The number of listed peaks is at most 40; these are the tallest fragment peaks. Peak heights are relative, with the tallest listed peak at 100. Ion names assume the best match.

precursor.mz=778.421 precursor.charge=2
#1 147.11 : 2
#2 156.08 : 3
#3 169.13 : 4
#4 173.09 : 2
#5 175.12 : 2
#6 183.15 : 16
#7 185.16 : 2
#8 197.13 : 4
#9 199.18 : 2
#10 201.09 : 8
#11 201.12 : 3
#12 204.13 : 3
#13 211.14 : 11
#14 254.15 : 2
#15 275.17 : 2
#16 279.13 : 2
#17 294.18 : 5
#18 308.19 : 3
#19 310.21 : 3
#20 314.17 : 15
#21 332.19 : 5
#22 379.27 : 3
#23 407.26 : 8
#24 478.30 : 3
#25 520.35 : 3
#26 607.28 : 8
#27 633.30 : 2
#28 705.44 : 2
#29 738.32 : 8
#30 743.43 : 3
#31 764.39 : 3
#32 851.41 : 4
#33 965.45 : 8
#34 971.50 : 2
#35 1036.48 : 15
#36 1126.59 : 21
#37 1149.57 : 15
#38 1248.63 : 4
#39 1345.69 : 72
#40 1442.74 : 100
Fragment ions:
147.11: y1
204.13: y2
275.17: y3
332.19: y4
607.28: y7
738.32: y8
851.41: y9
965.45: y10
1036.48: y11
1149.57: y12
1248.63: y13
1345.69: y14
1442.74: y15
211.14: b2
308.19: b3
407.26: b4
520.35: b5
183.15: a2
379.27: a4
169.13: int PV-CO
197.13: int PV
294.18: int PPV
310.21: int PVL
478.30: int PPVLA
Ranked matches:
* LPPVLANLMGSMGAGK (confidence 0.99)
Mods: none; Monoisotopic mass: 1554.8262 Da; Share of listed intensity explained: 81%; Source protein: Serine/threonine-protein phosphatase 1 regulatory subunit 10 (PPP1R10, Q96QC0); Species: Homo sapiens; Order not shown by the fragments: G10-M12

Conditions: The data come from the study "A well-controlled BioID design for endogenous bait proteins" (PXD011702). Species of origin: Homo sapiens. Experimental condition: strain: HCT116; material: cells; treatment: doxorubicin and biotin; dose: doxorubicin 1 µM; biotin 50 µM; time: 24 h; medium: McCoy's 5A with dialyzed FBS; extract: streptavidin enrichment of biotinylated proteins. The proteins were cleaved with trypsin. The measurements were made on Q Exactive. Multiply charged fragments may be listed at their singly charged m/z, since the data were charge-deconvoluted.